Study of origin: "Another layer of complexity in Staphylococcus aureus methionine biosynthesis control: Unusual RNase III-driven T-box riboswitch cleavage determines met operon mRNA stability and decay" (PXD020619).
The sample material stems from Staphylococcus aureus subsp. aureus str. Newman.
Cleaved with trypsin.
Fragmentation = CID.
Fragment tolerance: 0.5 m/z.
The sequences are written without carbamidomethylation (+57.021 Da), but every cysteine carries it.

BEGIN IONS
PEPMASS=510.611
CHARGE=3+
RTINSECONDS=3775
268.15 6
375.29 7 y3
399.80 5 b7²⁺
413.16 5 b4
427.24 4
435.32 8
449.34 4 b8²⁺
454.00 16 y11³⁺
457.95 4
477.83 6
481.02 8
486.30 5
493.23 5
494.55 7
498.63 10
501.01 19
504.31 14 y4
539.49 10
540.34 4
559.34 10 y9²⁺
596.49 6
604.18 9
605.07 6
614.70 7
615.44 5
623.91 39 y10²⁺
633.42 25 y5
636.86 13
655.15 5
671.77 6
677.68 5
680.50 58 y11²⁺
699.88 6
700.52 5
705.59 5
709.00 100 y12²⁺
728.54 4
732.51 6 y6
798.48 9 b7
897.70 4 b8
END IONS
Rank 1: LGLEKEQVEESIR
P(correct): 99%
Theoretical neutral mass: 1528.8097 Da; Measured neutral mass: 1528.811 Da; Stretches of unproven order: K5-Q7, S11-R13